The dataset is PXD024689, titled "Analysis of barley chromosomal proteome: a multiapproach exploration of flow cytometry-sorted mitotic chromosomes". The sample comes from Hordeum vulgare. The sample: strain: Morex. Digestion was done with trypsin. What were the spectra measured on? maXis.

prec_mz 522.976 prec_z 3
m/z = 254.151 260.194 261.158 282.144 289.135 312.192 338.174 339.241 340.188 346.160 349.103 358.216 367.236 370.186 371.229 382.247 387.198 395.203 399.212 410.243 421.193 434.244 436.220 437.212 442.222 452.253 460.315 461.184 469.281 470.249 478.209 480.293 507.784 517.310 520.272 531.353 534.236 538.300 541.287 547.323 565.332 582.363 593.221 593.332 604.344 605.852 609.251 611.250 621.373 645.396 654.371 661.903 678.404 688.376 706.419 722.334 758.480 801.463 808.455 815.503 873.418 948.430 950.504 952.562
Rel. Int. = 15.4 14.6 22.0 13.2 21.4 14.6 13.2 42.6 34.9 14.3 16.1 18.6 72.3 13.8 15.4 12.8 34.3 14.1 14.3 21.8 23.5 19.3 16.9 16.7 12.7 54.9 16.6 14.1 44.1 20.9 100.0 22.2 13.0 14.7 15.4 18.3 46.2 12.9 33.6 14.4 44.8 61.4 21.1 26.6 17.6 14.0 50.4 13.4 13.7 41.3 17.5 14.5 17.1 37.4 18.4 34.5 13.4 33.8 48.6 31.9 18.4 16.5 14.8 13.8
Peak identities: b3 at 358.22, y7-17^2 at 371.23, y4 at 460.32, y5 at 531.35, y6 at 645.40, b12^2 at 654.37, y12^2 at 661.90, y7 at 758.48, y8 at 815.50, y9 at 952.56
Call: MLIKEHGLNASLLK
Assignment confidence: very high
PTMs: none; Molecular formula: C70H123N19O19S; Theoretical neutral mass: 1565.8963 Da; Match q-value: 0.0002; Organism: Hordeum vulgare; Neutral mass: 1565.906 Da